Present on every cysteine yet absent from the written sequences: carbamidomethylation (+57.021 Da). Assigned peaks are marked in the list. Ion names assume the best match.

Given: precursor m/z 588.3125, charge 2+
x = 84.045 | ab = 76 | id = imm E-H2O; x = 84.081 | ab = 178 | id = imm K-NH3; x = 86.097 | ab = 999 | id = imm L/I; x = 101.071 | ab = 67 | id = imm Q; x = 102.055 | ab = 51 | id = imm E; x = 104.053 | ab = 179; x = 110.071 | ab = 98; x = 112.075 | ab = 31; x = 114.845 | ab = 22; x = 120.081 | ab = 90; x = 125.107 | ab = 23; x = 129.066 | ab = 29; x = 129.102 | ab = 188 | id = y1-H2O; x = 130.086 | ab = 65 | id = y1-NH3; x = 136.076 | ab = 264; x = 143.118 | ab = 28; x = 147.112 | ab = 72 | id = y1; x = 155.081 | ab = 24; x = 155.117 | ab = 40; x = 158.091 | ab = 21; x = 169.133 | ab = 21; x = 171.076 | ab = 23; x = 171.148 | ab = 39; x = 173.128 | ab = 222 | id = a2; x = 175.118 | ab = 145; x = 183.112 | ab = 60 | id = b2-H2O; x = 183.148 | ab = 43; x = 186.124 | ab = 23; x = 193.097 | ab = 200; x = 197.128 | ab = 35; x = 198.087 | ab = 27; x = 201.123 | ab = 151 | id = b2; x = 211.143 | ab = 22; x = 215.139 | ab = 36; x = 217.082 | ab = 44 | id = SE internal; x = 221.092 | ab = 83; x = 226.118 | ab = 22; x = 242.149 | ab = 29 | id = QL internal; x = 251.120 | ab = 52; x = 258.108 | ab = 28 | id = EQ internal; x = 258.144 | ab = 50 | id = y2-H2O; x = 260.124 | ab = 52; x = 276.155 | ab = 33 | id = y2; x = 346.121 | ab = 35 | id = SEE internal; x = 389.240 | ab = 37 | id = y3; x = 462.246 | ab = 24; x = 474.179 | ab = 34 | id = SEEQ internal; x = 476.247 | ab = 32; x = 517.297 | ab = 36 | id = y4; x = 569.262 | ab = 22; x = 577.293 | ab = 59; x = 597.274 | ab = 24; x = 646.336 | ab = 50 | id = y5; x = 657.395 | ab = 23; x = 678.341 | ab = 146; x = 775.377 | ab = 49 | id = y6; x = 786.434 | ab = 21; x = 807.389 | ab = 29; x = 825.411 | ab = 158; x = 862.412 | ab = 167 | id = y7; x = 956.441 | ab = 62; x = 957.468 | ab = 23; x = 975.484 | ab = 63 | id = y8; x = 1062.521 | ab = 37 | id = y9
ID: LSLSEEQLEK, very high
Mods: none | Theoretical neutral mass: 1174.6081 Da | Mass error: +2.0 ppm | Intensity explained: 55% | Cleavages seen: 9 of 9 | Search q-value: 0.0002 | Neutral mass: 1174.610 Da | Order not fixed by the main ion series: none

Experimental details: The enzyme used for digestion was trypsin. Instrument and fragmentation method: Q Exactive, HCD.